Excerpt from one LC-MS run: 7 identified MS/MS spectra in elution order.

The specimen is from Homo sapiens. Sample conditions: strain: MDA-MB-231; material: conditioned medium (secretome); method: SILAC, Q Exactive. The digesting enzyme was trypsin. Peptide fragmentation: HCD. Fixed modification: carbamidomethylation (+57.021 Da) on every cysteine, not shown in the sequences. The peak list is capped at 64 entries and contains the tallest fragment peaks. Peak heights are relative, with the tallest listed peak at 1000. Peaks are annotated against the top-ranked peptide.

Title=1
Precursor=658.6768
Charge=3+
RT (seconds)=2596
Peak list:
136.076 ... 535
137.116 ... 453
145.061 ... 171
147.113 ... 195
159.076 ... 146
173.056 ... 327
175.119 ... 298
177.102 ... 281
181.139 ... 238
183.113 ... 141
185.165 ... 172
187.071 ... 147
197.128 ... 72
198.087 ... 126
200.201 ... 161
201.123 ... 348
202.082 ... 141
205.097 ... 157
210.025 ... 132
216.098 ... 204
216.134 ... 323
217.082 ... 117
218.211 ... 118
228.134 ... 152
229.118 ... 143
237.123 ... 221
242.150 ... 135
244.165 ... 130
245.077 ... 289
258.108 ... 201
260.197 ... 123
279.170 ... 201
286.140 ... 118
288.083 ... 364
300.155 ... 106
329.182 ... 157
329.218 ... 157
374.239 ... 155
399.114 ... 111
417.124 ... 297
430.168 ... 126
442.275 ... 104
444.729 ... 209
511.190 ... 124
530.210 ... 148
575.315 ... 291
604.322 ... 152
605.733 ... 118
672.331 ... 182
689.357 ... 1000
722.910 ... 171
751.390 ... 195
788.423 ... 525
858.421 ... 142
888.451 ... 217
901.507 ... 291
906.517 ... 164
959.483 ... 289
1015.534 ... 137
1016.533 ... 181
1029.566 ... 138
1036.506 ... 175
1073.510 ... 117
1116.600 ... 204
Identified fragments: {"a2": 145.061, "y1": 147.113, "b2": 173.056, "y2": 260.197, "b3": 288.083, "int. LSQ": 329.182, "int. ISK": 329.218, "y3": 374.239, "b4-H2O": 399.114, "b4": 417.124, "int. NSNN": 430.168, "b5": 530.210, "y5": 575.315, "y6-NH3": 672.331, "y6": 689.357, "y13++": 722.910, "y7": 788.423, "b8": 858.421, "y8": 901.507, "y9": 1029.566, "b10": 1073.510, "y10": 1116.600}
Suggested sequence: N(+0.98)GDEISKLSQLVNSNNLK, very high
Elemental formula: C82H140N24O32; Precursor mass error: +1.0 ppm; Observed mass: 1973.009 Da

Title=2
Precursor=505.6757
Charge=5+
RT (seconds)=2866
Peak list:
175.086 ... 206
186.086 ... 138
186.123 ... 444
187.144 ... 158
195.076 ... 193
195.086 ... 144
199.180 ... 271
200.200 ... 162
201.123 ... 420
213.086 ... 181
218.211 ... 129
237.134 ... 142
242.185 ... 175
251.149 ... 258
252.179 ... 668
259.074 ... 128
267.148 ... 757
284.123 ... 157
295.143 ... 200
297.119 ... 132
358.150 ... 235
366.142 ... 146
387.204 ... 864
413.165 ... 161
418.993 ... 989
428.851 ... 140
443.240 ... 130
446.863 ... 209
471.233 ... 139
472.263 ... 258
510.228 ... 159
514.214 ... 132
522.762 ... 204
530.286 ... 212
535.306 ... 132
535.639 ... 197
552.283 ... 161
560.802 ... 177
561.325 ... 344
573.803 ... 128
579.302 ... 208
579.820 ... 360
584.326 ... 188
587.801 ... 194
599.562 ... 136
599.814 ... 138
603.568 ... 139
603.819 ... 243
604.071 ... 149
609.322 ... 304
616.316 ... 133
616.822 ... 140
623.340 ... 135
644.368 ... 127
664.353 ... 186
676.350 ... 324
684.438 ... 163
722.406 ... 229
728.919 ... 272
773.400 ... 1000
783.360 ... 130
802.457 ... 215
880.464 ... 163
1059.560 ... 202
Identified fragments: {"y4-NH3++": 237.134, "b2": 242.185, "int. PDA": 284.123, "y7++": 387.204, "int. PDAE": 413.165, "int. PDAET": 514.214, "y10++": 530.286, "y15+++": 535.306, "y15+++ iso1": 535.639, "y5": 561.325, "y11++": 579.820, "y16+++": 584.326, "y6": 676.350, "y14++": 728.919, "y7": 773.400, "y15++": 802.457, "y10": 1059.560}
Suggested sequence: LKQM(+15.99)QEFFGLKVTGKPDAETLK, high
Elemental formula: C114H186N28O34S; Precursor mass error: +0.6 ppm; Observed mass: 2523.342 Da

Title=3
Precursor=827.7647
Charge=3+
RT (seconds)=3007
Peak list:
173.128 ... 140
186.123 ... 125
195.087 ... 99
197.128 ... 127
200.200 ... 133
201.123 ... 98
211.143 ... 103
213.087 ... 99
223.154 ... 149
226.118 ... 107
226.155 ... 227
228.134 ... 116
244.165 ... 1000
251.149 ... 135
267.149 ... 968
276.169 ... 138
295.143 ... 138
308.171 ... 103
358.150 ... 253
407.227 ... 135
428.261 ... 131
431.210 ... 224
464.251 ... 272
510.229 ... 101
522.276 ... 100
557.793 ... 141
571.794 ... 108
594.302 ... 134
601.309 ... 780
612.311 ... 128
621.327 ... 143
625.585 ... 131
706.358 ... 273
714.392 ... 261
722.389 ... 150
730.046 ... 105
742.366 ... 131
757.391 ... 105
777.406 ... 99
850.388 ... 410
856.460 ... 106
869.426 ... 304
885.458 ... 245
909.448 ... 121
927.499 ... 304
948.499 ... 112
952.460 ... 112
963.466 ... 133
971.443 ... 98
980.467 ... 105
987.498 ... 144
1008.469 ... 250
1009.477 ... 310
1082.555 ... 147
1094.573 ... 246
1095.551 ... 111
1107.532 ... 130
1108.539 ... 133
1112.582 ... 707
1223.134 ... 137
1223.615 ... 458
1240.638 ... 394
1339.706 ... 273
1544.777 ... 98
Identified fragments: {"int. KG": 186.123, "int. HG": 195.087, "int. LH-CO": 223.154, "y2-H2O": 226.155, "int. VQ": 228.134, "y2": 244.165, "int. LH": 251.149, "a2": 267.149, "int. FK": 276.169, "b2": 295.143, "int. LHG": 308.171, "int. HGY": 358.150, "y3": 407.227, "int. KGNK": 428.261, "y4": 464.251, "b9++": 571.794, "b5": 594.302, "y5": 601.309, "b10++": 621.327, "y6": 714.392, "b6": 722.389, "b7": 885.458, "y8": 927.499, "y10-NH3": 1095.551, "y10": 1112.582, "y11": 1240.638, "y12": 1339.706}
Suggested sequence: FFKGNKYWAVQGQNVLHGYPK, very high
Elemental formula: C119H169N31O28; Precursor mass error: -1.2 ppm; Observed mass: 2480.272 Da

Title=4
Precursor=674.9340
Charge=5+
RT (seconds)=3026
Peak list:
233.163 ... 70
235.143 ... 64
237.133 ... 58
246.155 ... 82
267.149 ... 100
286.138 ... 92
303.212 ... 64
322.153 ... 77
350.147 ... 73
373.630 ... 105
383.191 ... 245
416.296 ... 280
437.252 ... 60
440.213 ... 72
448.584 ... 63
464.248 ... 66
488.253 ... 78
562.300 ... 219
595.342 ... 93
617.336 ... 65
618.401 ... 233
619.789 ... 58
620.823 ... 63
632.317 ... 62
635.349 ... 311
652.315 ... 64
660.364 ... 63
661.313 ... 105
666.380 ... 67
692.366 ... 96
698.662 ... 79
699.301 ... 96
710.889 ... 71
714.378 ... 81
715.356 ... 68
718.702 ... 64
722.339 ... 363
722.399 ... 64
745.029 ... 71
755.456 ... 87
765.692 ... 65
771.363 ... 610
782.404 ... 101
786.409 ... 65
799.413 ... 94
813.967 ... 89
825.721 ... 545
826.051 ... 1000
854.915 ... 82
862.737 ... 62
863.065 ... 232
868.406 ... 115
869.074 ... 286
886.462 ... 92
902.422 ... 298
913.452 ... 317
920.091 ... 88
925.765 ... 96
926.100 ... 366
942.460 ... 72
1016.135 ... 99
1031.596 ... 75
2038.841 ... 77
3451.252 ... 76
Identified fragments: {"int. IGD": 286.138, "y2": 303.212, "int. PIGD": 383.191, "y3": 416.296, "b6": 595.342, "y11++": 635.349, "y5": 660.364, "b7": 666.380, "y17+++": 698.662, "y12++": 715.356, "y18+++": 722.339, "y19+++": 771.363, "y20+++": 825.721, "y20+++ iso1": 826.051, "y21+++": 868.406, "y7": 886.462, "y23+++": 925.765, "y23+++ iso1": 926.100, "y26+++": 1016.135}
Suggested sequence: LPIGDVATQYFADRDMFCAGRVPEEDLKR as its M+1 isotope, high
Elemental formula: C147H229N41O46S2; Observed mass: 3369.634 Da (M+1 peak)

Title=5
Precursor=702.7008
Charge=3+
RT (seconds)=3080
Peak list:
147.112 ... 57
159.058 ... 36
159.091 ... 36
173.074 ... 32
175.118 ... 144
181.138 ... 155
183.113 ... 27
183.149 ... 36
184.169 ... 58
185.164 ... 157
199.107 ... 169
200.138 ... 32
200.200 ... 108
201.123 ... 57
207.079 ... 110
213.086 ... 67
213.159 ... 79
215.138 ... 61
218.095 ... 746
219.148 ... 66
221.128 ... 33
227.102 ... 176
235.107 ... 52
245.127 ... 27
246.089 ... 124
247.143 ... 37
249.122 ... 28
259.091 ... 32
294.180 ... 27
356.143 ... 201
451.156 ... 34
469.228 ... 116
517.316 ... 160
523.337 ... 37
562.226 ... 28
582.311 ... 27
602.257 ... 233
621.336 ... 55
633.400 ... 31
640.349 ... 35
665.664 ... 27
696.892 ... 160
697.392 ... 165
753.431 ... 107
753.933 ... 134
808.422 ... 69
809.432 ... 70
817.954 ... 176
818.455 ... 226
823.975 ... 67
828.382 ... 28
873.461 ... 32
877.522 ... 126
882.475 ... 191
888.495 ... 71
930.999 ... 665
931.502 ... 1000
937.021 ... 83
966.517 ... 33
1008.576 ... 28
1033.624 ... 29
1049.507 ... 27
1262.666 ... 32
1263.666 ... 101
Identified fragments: {"y1": 175.118, "a2": 218.095, "b2": 246.089, "int. PEE": 356.143, "int. PEEI": 469.228, "y8++": 517.316, "int. PEEII": 582.311, "y5": 633.400, "y10++": 640.349, "y11++": 696.892, "y11++ iso1": 697.392, "y12++": 753.431, "y12++ iso1": 753.933, "y13++": 817.954, "y13++ iso1": 818.455, "y14-H2O++": 873.461, "y7": 877.522, "y14++": 882.475, "y15++": 930.999, "y15++ iso1": 931.502, "y16++": 966.517, "y8": 1033.624, "y10-NH3": 1262.666}
Suggested sequence: (+43.01)-MAPEEIIMDRPFLFVVR, very high
Elemental formula: C96H152N24O25S2; Precursor mass error: +0.2 ppm; Observed mass: 2105.081 Da

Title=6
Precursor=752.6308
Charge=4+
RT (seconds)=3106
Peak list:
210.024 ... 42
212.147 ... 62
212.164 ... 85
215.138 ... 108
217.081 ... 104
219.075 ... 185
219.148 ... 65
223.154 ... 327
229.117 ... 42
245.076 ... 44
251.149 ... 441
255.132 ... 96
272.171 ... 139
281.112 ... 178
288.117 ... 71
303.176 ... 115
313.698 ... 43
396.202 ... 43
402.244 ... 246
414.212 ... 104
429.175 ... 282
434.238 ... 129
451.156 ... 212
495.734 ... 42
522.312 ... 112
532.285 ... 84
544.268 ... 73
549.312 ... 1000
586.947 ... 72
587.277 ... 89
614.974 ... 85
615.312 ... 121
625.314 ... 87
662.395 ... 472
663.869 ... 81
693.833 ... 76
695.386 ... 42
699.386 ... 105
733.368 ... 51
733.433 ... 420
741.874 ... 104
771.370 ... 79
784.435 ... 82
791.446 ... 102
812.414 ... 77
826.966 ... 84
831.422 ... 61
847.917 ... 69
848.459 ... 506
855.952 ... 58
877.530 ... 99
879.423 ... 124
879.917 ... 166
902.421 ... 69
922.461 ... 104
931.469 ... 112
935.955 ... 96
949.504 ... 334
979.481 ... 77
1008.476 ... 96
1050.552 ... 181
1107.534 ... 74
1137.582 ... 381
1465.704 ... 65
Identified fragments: {"int. TD": 217.081, "a2": 223.154, "int. DE": 245.076, "b2": 251.149, "int. TDA": 288.117, "y2": 303.176, "b3-H2O": 396.202, "y3": 402.244, "b3": 414.212, "y4-NH3": 532.285, "y4": 549.312, "y5": 662.395, "y6": 733.433, "b6": 784.435, "y7": 848.459, "b14++": 879.423, "b14++ iso1": 879.917, "b7": 931.469, "b15++": 935.955, "y8": 949.504, "b16++": 979.481, "y9": 1050.552, "y10": 1137.582}
Suggested sequence: HLYKELM(+15.99)GPWNKDEISTTDAIFVQR, very high
Elemental formula: C135H207N35O41S; Precursor mass error: +1.0 ppm; Observed mass: 3006.494 Da

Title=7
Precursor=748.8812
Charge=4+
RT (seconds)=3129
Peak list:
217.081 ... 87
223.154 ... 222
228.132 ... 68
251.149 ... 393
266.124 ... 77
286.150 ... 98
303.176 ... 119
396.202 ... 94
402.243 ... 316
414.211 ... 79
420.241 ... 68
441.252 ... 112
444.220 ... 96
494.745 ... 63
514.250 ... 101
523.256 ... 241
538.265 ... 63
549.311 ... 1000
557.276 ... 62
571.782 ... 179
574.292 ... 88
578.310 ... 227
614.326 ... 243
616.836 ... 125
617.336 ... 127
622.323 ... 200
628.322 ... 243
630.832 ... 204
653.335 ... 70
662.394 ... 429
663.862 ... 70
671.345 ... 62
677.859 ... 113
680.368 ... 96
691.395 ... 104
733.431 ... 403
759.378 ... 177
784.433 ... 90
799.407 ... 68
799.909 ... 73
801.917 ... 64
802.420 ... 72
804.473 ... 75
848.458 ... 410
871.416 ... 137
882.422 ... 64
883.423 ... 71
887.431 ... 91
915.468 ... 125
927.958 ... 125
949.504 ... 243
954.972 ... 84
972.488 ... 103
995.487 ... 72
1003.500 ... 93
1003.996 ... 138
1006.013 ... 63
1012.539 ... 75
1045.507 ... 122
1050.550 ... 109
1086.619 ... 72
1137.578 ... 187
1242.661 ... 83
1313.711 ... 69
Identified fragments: {"int. TD": 217.081, "a2": 223.154, "int. VQ": 228.132, "b2": 251.149, "y2-NH3": 286.150, "y2": 303.176, "b3-H2O": 396.202, "y3": 402.243, "b3": 414.211, "b13+++": 538.265, "y4": 549.311, "y11-H2O++": 616.836, "y11-H2O++ iso1": 617.336, "b5-H2O": 653.335, "y5": 662.394, "b5": 671.345, "y6": 733.431, "b6": 784.433, "y7": 848.458, "b14++": 871.416, "b7": 915.468, "b15++": 927.958, "y8": 949.504, "b8": 972.488, "y9": 1050.550, "y10": 1137.578}
Suggested sequence: HLYKELMGPWNKDEISTTDAIFVQR as its M+1 isotope, high
Elemental formula: C135H207N35O40S; Observed mass: 2991.496 Da (M+1 peak)